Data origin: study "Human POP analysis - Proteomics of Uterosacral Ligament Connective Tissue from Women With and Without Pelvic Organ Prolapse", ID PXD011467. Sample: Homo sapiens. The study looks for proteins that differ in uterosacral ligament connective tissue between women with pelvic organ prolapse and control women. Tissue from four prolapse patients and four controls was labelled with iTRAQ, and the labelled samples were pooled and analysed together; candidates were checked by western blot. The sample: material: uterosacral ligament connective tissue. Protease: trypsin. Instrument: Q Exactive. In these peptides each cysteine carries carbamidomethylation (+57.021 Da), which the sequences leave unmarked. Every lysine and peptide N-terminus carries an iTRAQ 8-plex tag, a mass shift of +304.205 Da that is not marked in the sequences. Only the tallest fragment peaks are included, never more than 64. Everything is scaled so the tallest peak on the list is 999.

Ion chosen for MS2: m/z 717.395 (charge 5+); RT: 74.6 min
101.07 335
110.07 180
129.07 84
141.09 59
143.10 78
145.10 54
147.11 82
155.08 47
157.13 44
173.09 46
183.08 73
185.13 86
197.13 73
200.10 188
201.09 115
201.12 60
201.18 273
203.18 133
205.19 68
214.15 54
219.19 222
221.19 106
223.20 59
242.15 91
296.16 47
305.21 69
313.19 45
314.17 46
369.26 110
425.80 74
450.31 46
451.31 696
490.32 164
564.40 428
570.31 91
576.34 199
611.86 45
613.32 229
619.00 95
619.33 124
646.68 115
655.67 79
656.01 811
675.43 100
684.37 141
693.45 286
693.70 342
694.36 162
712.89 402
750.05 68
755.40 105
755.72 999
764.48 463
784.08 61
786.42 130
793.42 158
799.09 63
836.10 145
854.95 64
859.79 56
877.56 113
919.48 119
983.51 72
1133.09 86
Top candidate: KLEGDASDFHEQIADLQAQIAELK with an M+1 precursor
ID confidence: very likely, 95%
Alternative assignments: none
Explained intensity: 76%
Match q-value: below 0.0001
Species: Homo sapiens
Neutral mass: 3581.939 Da (M+1 peak)
Fragment annotation: 101.07 imm. Q, 110.07 imm. H, 157.13 internal IA-CO, 173.09 internal AE-CO, 183.08 internal AE-H2O, 185.13 internal IA, 200.10 internal QA, 201.09 internal AE, 214.15 internal QI-CO, 242.15 internal QI, 296.16 internal IAE-H2O, 305.21 tag ion, 313.19 internal QIA, 314.17 internal IAE, 369.26 b1++, 425.80 b2++, 451.31 y1+, 490.32 b3++, 564.40 y2+, 570.31 b10+++, 576.34 b5++, 611.86 b6++, 613.32 b11+++, 656.01 b12+++, 675.43 y3-H2O+, 693.45 y3+, 693.70 b13+++, 712.89 b8++, 755.72 b15+++, 764.48 y4+, 786.42 b9++, 793.42 b16+++, 836.10 b17+++, 854.95 b10++, 859.79 b18+++, 877.56 y5+, 919.48 b11++, 983.51 b12++, 1133.09 b15++